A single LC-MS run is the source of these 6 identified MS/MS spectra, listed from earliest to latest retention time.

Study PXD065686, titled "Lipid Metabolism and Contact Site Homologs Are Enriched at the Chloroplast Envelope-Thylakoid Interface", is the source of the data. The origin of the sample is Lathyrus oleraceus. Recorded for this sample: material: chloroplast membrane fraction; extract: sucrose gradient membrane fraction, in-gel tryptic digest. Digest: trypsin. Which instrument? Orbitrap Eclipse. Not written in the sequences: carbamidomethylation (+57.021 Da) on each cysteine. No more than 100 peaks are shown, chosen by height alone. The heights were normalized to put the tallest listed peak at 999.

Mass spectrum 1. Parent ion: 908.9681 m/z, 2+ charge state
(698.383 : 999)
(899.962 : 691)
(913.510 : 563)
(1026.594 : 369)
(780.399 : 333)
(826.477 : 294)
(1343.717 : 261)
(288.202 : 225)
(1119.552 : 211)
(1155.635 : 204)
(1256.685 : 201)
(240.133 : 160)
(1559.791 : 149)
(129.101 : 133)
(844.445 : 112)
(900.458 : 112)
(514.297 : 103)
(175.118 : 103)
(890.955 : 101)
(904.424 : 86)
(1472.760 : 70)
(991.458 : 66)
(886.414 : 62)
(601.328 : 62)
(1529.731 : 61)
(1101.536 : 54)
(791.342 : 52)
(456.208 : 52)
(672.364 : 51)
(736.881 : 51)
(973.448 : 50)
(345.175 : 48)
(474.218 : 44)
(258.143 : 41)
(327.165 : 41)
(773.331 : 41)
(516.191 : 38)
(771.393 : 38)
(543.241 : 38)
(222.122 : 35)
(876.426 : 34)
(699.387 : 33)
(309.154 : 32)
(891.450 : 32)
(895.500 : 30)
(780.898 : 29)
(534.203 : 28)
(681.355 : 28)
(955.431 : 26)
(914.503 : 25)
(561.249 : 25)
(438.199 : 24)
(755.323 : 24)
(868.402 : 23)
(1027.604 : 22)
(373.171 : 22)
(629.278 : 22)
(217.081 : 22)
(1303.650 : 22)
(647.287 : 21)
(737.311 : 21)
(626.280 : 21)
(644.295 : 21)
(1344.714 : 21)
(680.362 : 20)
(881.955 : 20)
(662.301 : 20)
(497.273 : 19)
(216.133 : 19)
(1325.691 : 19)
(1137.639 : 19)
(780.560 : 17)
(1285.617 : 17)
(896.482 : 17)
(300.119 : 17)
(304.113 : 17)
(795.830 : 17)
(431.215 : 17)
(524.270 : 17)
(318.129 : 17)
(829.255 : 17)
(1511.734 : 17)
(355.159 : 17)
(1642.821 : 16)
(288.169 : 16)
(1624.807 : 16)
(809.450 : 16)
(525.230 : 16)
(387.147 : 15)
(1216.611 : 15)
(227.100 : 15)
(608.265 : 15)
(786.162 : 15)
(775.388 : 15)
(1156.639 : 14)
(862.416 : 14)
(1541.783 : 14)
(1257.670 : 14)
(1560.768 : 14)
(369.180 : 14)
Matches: {"EKSESTELSKPSPEIR": "99%"}
Molecular formula: C76H129N21O30; Calculated monoisotopic mass: 1815.9214 Da; Protein: Protein TRIGALACTOSYLDIACYLGLYCEROL 5, chloroplastic (KIW84_051389, A0A9D4WJW9); Taxon: Pisum sativum; Order not shown by the fragments: P13-E14
Ions assigned: 175.118 = y1; 216.133 = int. KS; 217.081 = int. SE; 227.100 = int. PE; 240.133 = b2-H2O; 258.143 = b2; 288.202 = y2; 300.119 = int. EST-H2O; 304.113 = int. SES; 318.129 = int. EST; 327.165 = b3-H2O; 345.175 = b3; 431.215 = int. STEL; 456.208 = b4-H2O; 474.218 = b4; 497.273 = y4-NH3; 514.297 = y4; 524.270 = int. PSPEI; 543.241 = b5-H2O; 561.249 = b5; 601.328 = y5; 644.295 = b6-H2O; 662.301 = b6; 672.364 = y12(2+); 681.355 = y6-NH3; 698.383 = y6; 699.387 = y6 M+1; 736.881 = y13(2+); 771.393 = y14-H2O(2+); 773.331 = b7-H2O; 780.399 = y14(2+); 780.898 = y14(2+) M+1; 791.342 = b7; 809.450 = y7-NH3; 826.477 = y7; 844.445 = y15(2+); 876.426 = a8; 886.414 = b8-H2O; 895.500 = y8-H2O; 896.482 = y8-NH3; 899.962 = precursor-H2O(2+); 900.458 = precursor-H2O(2+) M+1; 904.424 = b8; 913.510 = y8; 973.448 = b9-H2O; 991.458 = b9; 1026.594 = y9; 1027.604 = y9 M+1; 1101.536 = b10-H2O; 1119.552 = b10; 1155.635 = y10; 1156.639 = y10 M+1; 1216.611 = b11; 1256.685 = y11; 1285.617 = b12-H2O; 1303.650 = b12; 1343.717 = y12; 1344.714 = y12 M+1; 1472.760 = y13; 1511.734 = b14-H2O; 1529.731 = b14; 1541.783 = y14-H2O; 1559.791 = y14; 1624.807 = b15-H2O; 1642.821 = b15

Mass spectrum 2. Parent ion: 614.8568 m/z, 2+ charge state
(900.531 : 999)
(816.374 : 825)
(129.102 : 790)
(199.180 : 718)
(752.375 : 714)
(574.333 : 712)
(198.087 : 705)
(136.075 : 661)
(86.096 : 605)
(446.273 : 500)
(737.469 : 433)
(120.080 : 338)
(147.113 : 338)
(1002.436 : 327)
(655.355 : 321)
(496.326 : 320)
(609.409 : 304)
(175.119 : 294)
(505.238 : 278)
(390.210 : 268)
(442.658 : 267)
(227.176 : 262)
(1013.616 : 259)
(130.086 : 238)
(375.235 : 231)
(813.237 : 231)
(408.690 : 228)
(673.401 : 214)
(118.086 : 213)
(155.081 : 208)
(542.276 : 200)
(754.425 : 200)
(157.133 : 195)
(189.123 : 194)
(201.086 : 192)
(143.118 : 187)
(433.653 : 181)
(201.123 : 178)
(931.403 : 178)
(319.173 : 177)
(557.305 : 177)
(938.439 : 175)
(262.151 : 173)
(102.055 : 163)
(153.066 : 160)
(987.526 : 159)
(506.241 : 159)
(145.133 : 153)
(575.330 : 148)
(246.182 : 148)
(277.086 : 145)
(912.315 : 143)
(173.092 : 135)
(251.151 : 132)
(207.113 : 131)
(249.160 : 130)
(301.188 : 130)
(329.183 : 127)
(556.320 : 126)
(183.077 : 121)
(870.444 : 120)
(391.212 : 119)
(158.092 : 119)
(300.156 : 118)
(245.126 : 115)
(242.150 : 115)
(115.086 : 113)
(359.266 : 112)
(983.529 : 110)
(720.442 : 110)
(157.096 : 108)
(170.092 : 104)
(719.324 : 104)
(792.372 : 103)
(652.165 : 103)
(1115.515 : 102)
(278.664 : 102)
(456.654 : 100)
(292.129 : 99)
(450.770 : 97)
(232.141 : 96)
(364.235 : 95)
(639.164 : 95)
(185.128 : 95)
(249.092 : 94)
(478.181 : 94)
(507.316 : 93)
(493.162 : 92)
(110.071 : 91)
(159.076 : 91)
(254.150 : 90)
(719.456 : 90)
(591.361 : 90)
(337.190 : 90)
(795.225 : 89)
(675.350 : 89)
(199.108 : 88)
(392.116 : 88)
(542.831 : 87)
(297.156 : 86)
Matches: {"GSALYQLHLVK": "99%"}
Molecular formula: C57H93N15O15; Calculated monoisotopic mass: 1227.6976 Da; Protein: Protein NEOXANTHIN-DEFICIENT 1 (KIW84_010045, A0A9D5BB09); Taxon: Pisum sativum; Order not shown by the fragments: G1-S2
Ions assigned: 86.096 = imm(L/I); 110.071 = imm(H); 129.102 = y1-H2O; 130.086 = y1-NH3; 136.075 = imm(Y); 147.113 = y1; 198.087 = b3-H2O; 246.182 = y2; 301.188 = a4; 329.183 = b4; 359.266 = y3; 364.235 = int. LHL; 450.770 = y7(2+); 496.326 = y4; 507.316 = y8(2+); 542.276 = int. YQLH; 542.831 = y9(2+); 609.409 = y5; 720.442 = y6-NH3; 737.469 = y6; 870.444 = b8; 900.531 = y7; 983.529 = b9; 1013.616 = y8

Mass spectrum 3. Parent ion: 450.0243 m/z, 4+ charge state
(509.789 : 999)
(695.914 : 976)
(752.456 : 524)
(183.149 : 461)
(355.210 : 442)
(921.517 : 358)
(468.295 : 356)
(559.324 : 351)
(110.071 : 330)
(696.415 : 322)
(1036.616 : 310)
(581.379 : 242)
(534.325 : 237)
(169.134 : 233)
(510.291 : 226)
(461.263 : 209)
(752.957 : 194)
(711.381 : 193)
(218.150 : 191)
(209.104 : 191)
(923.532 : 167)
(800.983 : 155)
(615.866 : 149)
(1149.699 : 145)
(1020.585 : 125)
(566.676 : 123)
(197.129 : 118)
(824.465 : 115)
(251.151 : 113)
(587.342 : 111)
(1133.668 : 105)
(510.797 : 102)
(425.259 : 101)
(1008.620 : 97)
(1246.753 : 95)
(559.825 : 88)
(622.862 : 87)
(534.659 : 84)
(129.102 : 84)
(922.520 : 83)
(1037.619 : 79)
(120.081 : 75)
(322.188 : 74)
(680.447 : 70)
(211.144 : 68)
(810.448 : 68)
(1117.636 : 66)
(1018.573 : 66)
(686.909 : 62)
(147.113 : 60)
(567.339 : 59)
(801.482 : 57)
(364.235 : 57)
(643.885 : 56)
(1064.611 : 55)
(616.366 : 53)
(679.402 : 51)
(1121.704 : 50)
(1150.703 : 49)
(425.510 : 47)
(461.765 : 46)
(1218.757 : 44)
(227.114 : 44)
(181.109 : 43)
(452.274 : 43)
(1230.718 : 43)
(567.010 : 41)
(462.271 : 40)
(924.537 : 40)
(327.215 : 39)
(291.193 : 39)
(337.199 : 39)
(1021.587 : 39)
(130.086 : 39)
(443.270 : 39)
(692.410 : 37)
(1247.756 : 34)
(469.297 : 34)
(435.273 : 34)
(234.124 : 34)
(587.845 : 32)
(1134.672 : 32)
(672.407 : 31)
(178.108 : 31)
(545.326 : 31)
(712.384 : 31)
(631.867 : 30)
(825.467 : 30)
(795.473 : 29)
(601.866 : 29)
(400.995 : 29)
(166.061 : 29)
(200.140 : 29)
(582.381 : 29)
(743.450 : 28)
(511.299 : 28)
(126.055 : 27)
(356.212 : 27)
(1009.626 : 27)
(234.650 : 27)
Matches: {"VPPIGLRPATDVLIHAK": "99%"}
Molecular formula: C83H141N23O21; Calculated monoisotopic mass: 1796.0672 Da; Protein: ATP-dependent Clp protease proteolytic subunit (KIW84_030541, A0A9D5AWC5); Taxon: Pisum sativum; Order not shown by the fragments: G5-R7, P8-T10
Ions assigned: 110.071 = imm(H); 129.102 = y1-H2O; 130.086 = y1-NH3; 147.113 = y1; 169.134 = a2; 178.108 = y3(2+); 181.109 = int. HA-CO; 183.149 = int. PI-CO; 197.129 = b2; 200.140 = y2-H2O; 209.104 = int. HA; 211.144 = int. PI; 218.150 = y2; 234.650 = y4(2+); 251.151 = int. IH; 291.193 = y5(2+); 322.188 = int. IHA; 327.215 = int. GLR; 337.199 = y3-H2O; 355.210 = y3; 356.212 = y3 M+1; 364.235 = int. LIH; 400.995 = y15(4+); 425.259 = y16(4+); 425.510 = y16(4+) M+1; 435.273 = int. LIHA; 468.295 = y4; 469.297 = y4 M+1; 534.325 = y15(3+); 534.659 = y15(3+) M+1; 559.324 = b11(2+); 559.825 = b11(2+) M+1; 566.676 = y16(3+); 567.010 = y16(3+) M+1; 567.339 = y16(3+) M+2; 581.379 = y5; 582.381 = y5 M+1; 680.447 = y6; 686.909 = y13-H2O(2+); 695.914 = y13(2+); 696.415 = y13(2+) M+1; 743.450 = y14-H2O(2+); 752.456 = y14(2+); 752.957 = y14(2+) M+1; 795.473 = y7; 800.983 = y15(2+); 801.482 = y15(2+) M+1; 1064.611 = y10; 1117.636 = b11

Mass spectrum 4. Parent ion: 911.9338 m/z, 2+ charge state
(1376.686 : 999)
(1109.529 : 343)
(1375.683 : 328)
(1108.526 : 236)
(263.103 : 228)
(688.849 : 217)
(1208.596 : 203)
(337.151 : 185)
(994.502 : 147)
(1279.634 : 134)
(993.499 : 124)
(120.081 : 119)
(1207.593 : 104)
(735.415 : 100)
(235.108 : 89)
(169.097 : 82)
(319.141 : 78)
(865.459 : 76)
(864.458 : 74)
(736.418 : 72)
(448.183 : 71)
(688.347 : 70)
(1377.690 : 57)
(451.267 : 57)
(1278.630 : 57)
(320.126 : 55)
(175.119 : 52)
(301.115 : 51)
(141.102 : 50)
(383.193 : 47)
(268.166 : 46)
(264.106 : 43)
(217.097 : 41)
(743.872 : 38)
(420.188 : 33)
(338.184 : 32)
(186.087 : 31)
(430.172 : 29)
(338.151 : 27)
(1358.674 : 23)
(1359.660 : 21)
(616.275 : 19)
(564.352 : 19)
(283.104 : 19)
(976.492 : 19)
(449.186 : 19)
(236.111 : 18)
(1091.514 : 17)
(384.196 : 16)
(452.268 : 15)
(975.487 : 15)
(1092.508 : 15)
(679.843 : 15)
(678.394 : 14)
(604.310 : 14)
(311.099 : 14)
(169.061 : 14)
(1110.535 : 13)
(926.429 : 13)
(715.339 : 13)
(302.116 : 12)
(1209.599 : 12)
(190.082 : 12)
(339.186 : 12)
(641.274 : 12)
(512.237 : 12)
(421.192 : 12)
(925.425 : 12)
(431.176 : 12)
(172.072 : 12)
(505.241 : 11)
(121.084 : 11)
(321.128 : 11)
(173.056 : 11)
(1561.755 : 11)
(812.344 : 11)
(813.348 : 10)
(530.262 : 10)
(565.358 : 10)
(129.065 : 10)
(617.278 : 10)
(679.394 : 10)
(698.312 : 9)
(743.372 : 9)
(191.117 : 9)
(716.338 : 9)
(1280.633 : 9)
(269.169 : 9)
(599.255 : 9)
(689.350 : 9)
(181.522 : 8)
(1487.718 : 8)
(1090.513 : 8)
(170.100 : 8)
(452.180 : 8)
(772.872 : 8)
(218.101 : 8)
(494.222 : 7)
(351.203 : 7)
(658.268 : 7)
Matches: {"FDGQPAVDEEGNILYR": "99%"}
Molecular formula: C80H119N21O28; Calculated monoisotopic mass: 1821.8533 Da; Protein: Iron-sulfur cluster biosynthesis family protein (KIW84_035019, A0A9D4Y1R8); Taxon: Pisum sativum; Order not shown by the fragments: F1-D2
Ions assigned: 120.081 = imm(F); 121.084 = imm(F) M+1; 141.102 = int. PA-CO; 169.097 = int. PA; 170.100 = int. PA M+1; 172.072 = int. GN; 173.056 = int. DG; 175.119 = y1; 186.087 = int. GQ; 235.108 = a2; 236.111 = a2 M+1; 263.103 = b2; 264.106 = b2 M+1; 268.166 = int. PAV; 269.169 = int. PAV M+1; 301.115 = int. DGQ; 302.116 = int. DGQ M+1; 320.126 = b3; 321.128 = b3 M+1; 338.184 = y2; 339.186 = y2 M+1; 383.193 = int. PAVD; 384.196 = int. PAVD M+1; 420.188 = a4; 421.192 = a4 M+1; 430.172 = b4-H2O; 431.176 = b4-H2O M+1; 448.183 = b4; 449.186 = b4 M+1; 451.267 = y3; 452.268 = y3 M+1; 512.237 = int. PAVDE; 564.352 = y4; 565.358 = y4 M+1; 604.310 = y10(2+); 616.275 = b6; 617.278 = b6 M+1; 641.274 = int. PAVDEE; 678.394 = y5; 679.394 = y5 M+1; 688.347 = y12(2+); 698.312 = b7-NH3; 715.339 = b7; 716.338 = b7 M+1; 735.415 = y6; 736.418 = y6 M+1; 743.372 = y13-H2O(2+); 743.872 = y13-NH3(2+); 864.458 = y7; 865.459 = y7 M+1; 975.487 = y8-H2O; 993.499 = y8; 994.502 = y8 M+1; 1090.513 = y9-H2O; 1091.514 = y9-NH3; 1092.508 = y9-NH3 M+1; 1108.526 = y9; 1207.593 = y10; 1278.630 = y11; 1358.674 = y12-NH3; 1375.683 = y12

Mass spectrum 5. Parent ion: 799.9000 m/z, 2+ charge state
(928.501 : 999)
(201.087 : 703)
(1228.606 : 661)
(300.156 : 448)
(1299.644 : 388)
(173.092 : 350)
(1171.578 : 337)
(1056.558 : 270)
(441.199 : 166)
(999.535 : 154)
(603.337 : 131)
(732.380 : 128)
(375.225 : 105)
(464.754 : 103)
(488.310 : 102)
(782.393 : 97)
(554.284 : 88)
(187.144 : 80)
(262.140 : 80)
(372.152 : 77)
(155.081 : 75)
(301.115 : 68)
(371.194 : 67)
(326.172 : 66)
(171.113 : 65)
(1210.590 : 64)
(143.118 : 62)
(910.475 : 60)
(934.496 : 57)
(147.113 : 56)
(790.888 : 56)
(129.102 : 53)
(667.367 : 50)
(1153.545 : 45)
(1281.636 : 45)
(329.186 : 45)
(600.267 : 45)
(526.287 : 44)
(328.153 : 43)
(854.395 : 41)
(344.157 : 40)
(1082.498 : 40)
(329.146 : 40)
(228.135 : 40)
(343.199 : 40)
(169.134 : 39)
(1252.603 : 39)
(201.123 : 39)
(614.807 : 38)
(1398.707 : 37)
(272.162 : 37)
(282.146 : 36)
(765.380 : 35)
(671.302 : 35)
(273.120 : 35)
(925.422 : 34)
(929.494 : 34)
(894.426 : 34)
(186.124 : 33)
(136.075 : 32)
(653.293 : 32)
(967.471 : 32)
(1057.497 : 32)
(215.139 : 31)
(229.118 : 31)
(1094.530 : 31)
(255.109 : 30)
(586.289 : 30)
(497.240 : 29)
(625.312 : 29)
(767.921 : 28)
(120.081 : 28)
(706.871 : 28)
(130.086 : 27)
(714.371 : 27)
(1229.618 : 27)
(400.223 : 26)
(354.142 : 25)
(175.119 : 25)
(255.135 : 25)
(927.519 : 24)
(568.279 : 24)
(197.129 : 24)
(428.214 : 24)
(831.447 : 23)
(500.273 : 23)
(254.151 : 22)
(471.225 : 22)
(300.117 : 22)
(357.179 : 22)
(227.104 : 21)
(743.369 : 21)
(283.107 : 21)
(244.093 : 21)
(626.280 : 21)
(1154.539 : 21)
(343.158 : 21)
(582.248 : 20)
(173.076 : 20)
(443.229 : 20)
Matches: {"EAVALM(+15.99)YKQCLEK": "90%"}
Molecular formula: C69H115N17O22S2; Calculated monoisotopic mass: 1597.7844 Da; Protein: NAB domain-containing protein (KIW84_065566, A0A9D4WER8); Taxon: Pisum sativum; Order not shown by the fragments: E1-A2, L5-E12
Ions assigned: 129.102 = y1-H2O; 130.086 = y1-NH3; 136.075 = imm(Y); 147.113 = y1; 173.092 = a2; 201.087 = b2; 272.162 = a3; 282.146 = b3-H2O; 300.156 = b3; 343.199 = a4; 371.194 = b4; 614.807 = y9(2+); 790.888 = precursor-H2O(2+); 1210.590 = y9-H2O; 1228.606 = y9; 1229.618 = y9 M+1; 1281.636 = y10-H2O; 1299.644 = y10; 1398.707 = y11

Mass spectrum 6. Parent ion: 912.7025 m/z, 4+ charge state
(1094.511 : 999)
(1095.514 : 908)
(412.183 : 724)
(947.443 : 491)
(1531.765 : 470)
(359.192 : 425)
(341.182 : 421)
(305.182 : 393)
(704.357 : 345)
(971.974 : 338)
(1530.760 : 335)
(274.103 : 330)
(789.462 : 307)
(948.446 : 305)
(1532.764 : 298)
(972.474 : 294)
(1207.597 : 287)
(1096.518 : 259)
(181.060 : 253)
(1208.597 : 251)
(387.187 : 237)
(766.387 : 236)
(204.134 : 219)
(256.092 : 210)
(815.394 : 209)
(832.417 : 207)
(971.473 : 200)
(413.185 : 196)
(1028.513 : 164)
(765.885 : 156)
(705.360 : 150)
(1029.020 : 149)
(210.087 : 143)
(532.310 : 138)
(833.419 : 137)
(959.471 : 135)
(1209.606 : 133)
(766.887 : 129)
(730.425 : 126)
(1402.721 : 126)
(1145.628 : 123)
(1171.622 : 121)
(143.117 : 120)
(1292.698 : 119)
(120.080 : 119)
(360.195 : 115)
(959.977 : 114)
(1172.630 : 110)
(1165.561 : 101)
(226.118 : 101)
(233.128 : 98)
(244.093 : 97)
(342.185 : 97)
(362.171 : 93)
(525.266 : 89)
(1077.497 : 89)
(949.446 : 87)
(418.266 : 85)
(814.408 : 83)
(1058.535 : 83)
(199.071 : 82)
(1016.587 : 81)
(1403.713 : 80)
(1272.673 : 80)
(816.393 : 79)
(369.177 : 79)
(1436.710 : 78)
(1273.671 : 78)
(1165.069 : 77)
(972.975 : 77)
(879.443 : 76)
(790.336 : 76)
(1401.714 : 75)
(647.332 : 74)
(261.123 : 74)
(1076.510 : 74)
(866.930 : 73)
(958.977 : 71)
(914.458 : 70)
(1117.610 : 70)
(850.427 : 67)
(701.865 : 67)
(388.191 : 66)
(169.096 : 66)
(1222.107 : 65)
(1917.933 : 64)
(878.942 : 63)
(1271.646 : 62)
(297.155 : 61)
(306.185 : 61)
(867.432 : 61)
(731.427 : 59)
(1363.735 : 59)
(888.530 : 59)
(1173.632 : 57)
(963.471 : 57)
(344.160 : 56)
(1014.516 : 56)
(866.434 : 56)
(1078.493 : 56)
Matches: {"ESGIPYTIVRPCALTEEPAGADLIFDQGDNITGK": "99%"}
Molecular formula: C159H251N41O55S; Calculated monoisotopic mass: 3646.7825 Da; Order not shown by the fragments: E1-G3, P5-E17, P18-L23, G33-K34
Ions assigned: 120.080 = imm(F); 199.071 = b2-H2O; 204.134 = y2; 226.118 = int. PAG; 244.093 = int. GAD; 256.092 = b3-H2O; 274.103 = b3; 297.155 = int. PAGA; 305.182 = y3; 306.185 = y3 M+1; 344.160 = int. PYT-H2O; 359.192 = a4; 360.195 = a4 M+1; 362.171 = int. PYT; 369.177 = b4-H2O; 387.187 = b4; 388.191 = b4 M+1; 412.183 = int. PAGAD; 413.185 = int. PAGAD M+1; 418.266 = y4; 525.266 = int. PAGADL; 532.310 = y5; 647.332 = y6; 704.357 = y7; 705.360 = y7 M+1; 730.425 = int. PYTIVR; 731.427 = int. PYTIVR M+1; 814.408 = y8-H2O; 815.394 = y8-NH3; 816.393 = y8-NH3 M+1; 832.417 = y8; 833.419 = y8 M+1; 866.434 = y17(2+); 866.930 = y17(2+) M+1; 867.432 = y17(2+) M+2; 947.443 = y9; 948.446 = y9 M+1; 949.446 = y9 M+2; 958.977 = b17(2+); 959.471 = b17(2+) M+1; 959.977 = b17(2+) M+2; 1076.510 = y10-H2O; 1094.511 = y10; 1095.514 = y10 M+1; 1096.518 = y10 M+2; 1207.597 = y11; 1208.597 = y11 M+1; 1209.606 = y11 M+2